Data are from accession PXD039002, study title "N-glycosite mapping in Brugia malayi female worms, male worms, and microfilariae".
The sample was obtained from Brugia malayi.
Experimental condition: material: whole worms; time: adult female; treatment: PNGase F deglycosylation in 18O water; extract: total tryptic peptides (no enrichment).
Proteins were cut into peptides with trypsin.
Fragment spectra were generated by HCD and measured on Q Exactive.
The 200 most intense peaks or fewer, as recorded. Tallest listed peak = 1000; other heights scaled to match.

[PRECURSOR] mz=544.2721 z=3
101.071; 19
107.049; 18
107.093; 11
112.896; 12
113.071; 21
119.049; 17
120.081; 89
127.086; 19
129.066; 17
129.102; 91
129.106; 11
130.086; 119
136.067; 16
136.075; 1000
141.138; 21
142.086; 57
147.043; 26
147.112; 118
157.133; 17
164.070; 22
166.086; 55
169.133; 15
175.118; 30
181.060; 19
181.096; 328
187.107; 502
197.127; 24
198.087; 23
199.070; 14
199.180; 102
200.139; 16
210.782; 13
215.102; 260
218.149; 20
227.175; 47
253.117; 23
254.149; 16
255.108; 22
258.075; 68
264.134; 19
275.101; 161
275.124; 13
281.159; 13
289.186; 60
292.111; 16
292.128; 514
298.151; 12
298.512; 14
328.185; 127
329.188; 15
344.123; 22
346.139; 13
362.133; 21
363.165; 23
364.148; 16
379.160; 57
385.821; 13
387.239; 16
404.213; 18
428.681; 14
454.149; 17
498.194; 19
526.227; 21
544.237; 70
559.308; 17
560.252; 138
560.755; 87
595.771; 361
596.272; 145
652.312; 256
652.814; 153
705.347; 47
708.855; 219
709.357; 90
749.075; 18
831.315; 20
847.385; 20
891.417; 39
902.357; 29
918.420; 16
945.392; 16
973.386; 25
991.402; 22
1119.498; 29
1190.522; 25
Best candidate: DVIIAGGSAGDRDDAAK
Probability correct: 0.99
Modifications: none | Molecular formula: C66H111N21O27 | Calculated monoisotopic mass: 1629.7958 Da | Precursor error: -0.8 ppm | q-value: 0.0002 | Source protein: Choline O-acetyltransferase (bma-cha-1, A0A0H5SEW5) | Location: 263-279 | Organism: Brugia malayi | Precursor neutral mass: 1629.794 Da | Stretches of unproven order: D1-V2, G6-S8, G10-D13
Peak assignments:
129.102	y1-H2O
130.086	y1-NH3
147.112	y1
187.107	a2
200.139	y2-H2O
215.102	b2
218.149	y2
289.186	y3
328.185	b3
329.188	b3 13C
404.213	y4
560.252	y12^2+
560.755	y12^2+ 13C
595.771	y13^2+
596.272	y13^2+ 13C
652.312	y14^2+
652.814	y14^2+ 13C
708.855	y15^2+
709.357	y15^2+ 13C
847.385	y8
918.420	y9
1119.498	y12